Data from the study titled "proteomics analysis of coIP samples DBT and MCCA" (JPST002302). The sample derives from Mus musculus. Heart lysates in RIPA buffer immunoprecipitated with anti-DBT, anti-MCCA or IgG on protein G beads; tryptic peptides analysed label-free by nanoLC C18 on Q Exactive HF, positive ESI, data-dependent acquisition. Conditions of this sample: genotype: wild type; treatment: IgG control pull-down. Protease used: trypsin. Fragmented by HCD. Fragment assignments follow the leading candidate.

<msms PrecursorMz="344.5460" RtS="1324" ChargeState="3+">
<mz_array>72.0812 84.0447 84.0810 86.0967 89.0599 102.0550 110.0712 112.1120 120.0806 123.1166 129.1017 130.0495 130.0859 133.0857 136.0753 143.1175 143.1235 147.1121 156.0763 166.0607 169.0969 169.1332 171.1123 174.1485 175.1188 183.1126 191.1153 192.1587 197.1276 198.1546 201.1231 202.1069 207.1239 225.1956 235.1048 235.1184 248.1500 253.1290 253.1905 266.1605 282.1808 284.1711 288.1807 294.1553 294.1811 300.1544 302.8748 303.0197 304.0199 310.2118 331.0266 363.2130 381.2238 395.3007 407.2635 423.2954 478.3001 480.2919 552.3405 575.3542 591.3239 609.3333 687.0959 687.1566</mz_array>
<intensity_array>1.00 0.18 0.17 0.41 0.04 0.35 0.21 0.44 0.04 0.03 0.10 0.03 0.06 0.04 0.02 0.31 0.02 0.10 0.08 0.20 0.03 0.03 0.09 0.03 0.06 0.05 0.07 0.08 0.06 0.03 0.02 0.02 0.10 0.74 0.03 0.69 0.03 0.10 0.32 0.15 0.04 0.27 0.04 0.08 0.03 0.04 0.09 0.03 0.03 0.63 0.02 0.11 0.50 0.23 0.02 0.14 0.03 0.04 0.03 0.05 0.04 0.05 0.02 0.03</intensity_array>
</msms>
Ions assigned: imm(V) at 72.0812, a2 at 225.1956, int PH at 235.1184, b3 at 310.2118, y3 at 381.2238, a1 at 112.1120, imm(L/I) at 86.0967, imm(E) at 102.0550, b2 at 253.1905, int IG-28 at 143.1175, y2 at 284.1711, a4 at 395.3007, imm(H) at 110.0712, imm(E-18) at 84.0447, imm(K-17) at 84.0810, y2-18 at 266.1605, b4 at 423.2954, y3-18 at 363.2130, int PH-28 at 207.1239, y1 at 147.1121, y1-18 at 129.1017, int IG at 171.1123, y3^2 at 191.1153, y1-17 at 130.0859, int VP at 197.1276, y5 at 609.3333, int GIE at 300.1544, y5-18 at 591.3239, y4 at 480.2919, b5 at 552.3405, int VP-28 at 169.1332
Top candidate: (+26.02)-LIGIEVPHK
ID confidence: 0.90
Other candidates: none in contention
Mass error: -1.3 ppm
Intensity explained: 83%
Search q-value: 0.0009
Measured neutral mass: 1030.616 Da